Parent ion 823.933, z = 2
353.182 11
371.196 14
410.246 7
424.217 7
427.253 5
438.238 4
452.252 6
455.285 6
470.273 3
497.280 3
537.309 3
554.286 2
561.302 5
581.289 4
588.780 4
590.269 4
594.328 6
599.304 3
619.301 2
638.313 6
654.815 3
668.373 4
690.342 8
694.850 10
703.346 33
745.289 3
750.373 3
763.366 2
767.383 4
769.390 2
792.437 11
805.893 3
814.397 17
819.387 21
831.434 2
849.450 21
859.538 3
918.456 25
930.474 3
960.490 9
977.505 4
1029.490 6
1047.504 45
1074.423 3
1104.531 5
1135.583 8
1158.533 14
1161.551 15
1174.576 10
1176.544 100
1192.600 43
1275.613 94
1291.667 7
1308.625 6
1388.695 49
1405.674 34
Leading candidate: LKPFGC(pam)NLLYHDR (prob. 90%)
Modifications: propionamide on C6
Formula: C75H115N21O19S
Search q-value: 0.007
Precursor neutral mass: 1645.851 Da
Fragment assignments: y(11) (1405.674); y(5) (703.346); b(7)-NH3 (814.397); y(9) (1161.551); y(10) (1308.625); y(8) (1104.531); y(4) (590.269); y(12)++ (767.383); y(10)++ (654.815); y(7) (930.474); b(7) (831.434)

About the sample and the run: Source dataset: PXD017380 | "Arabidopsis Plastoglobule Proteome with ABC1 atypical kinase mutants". The sample derives from Arabidopsis thaliana. Proteins were subjected to digestion with trypsin. Acquisition instrument: Q Exactive.